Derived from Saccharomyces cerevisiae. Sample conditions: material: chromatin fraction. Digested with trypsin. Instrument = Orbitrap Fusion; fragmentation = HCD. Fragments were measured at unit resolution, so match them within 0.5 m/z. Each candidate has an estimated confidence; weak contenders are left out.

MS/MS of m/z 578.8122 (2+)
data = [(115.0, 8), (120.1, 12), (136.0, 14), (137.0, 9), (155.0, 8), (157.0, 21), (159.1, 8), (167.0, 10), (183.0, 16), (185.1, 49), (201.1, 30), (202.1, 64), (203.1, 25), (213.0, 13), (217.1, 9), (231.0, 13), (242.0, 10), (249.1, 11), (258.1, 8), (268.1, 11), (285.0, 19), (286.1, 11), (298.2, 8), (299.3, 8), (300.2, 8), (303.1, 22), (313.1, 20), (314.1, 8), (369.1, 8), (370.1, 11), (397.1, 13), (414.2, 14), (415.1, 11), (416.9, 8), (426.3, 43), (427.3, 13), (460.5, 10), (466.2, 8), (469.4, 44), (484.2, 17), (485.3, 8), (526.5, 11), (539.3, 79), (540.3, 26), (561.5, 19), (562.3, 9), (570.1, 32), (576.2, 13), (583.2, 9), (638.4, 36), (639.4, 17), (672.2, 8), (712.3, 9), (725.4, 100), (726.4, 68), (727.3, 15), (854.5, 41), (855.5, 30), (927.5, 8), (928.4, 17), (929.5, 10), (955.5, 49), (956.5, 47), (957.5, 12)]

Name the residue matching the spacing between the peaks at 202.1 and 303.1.
The gap amounts to 101.0; the matching residue is threonine (T) at residue mass 101.0.

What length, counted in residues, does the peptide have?
Peptide length = 10 residues.

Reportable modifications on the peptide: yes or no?
Yes, as follows: a heavy SILAC label on R10.

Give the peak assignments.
{"185.1": "y1 +R(+10)", "313.1": "y2 +Q", "426.3": "y3 +L", "539.3": "y4 +L", "638.4": "y5 +V", "725.4": "y6 +S", "854.5": "y7 +E", "955.5": "y8 +T", "202.1": "b2 +SN", "303.1": "b3 +T", "285.0": "b3-H2O", "414.2": "b4-H2O", "570.1": "precursor-H2O++", "427.3": "y3 isotope", "540.3": "y4 isotope", "639.4": "y5 isotope"}

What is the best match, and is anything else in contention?
SNTESVLLQR(+10)
Posterior probability: 99%
Could also be: none in contention

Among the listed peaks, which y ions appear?
y1, y2, y3, y4, y5, y6, y7 and y8.

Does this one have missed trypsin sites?
None.